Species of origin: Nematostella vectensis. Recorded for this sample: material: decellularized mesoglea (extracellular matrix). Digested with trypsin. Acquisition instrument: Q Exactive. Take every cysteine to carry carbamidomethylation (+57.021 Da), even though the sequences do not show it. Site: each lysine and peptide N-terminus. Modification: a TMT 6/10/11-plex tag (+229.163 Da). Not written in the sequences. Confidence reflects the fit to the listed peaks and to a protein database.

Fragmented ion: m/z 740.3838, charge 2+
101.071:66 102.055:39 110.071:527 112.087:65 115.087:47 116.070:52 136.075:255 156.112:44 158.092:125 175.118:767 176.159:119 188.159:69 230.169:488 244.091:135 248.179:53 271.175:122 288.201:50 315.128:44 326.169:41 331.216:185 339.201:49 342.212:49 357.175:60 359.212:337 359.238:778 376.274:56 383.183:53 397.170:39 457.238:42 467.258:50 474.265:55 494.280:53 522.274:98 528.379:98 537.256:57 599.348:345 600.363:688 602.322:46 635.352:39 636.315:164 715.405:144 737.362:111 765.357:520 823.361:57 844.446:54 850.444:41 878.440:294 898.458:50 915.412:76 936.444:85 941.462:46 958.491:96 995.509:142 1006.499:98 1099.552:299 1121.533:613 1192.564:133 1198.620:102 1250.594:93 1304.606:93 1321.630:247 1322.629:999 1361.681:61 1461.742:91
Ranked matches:
1) EYNEIQDALR (firm, 99%)
PTMs: only the fixed ones
Elemental formula: C61[13C]4H103N16[15N]O22
Calculated mass: 1478.7568 Da
Cleavages seen: 9 of 9
Source protein: Xaa-Pro aminopeptidase 1 (NEMVEDRAFT_v1g173120, A7SQ75)
Location: 267-276
Species: Nematostella vectensis
Observed mass: 1478.753 Da
Order taken from the database: none
Ions assigned: 101.07 imm(Q) | 102.06 imm(E) | 112.09 imm(R-NH3) | 136.08 imm(Y) | 158.09 y1-NH3 | 175.12 y1 | 230.17 whole tag | 244.09 internal NE | 271.18 y2-NH3 | 288.20 y2 | 315.13 internal QDA | 331.22 a1 | 342.21 y3-NH3 | 357.18 internal NEI | 359.21 b1 | 359.24 y3 | 457.24 y4-NH3 | 474.27 y4 | 494.28 a2 | 522.27 b2 | 602.32 y5 | 636.32 b3 | 715.41 y6 | 737.36 a4 | 765.36 b4 | 844.45 y7 | 850.44 a5 | 878.44 b5 | 941.46 y8-NH3 | 958.49 y8 | 1006.50 b6 | 1121.53 b7 | 1192.56 b8